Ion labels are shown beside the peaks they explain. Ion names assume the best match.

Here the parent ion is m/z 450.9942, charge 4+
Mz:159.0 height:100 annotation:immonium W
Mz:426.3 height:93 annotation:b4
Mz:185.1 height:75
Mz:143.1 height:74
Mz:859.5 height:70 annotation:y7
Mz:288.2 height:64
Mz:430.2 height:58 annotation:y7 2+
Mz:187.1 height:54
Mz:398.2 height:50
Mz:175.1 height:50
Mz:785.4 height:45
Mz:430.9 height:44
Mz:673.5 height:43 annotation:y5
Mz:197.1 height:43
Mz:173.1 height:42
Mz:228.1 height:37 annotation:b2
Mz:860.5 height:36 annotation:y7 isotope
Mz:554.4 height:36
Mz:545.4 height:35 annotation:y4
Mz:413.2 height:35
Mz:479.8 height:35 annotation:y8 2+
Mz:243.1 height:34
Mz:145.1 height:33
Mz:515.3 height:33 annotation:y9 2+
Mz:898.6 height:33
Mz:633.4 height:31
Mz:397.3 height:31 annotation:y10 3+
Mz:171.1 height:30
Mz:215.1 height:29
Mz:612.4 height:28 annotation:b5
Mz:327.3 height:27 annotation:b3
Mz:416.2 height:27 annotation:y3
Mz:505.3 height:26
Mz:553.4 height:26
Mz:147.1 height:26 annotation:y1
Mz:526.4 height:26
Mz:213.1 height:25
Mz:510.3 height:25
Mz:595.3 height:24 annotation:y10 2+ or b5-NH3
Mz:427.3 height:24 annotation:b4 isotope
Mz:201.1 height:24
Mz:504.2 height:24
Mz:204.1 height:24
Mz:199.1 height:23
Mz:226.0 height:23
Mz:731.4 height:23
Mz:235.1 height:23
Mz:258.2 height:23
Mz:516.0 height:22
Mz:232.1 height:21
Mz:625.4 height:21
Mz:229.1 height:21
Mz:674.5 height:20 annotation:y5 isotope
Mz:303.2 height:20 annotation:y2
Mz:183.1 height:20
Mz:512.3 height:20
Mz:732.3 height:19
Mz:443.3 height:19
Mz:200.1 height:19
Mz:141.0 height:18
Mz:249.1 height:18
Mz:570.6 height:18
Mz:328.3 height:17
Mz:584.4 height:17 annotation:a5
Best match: ARVVWC(cam)AVGEQELRK [almost certain, 99%]
Error: +0.7 ppm | Backbone bonds with an ion: 12 of 14 | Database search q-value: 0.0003 | Source protein: Lactotransferrin (LTF, P02788) | Location: 362-376

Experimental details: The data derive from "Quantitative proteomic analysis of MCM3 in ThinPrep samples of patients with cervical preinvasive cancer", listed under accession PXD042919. The biological material was derived from Homo sapiens. Proteolytic enzyme: trypsin. Fragment tolerance: 0.5 m/z.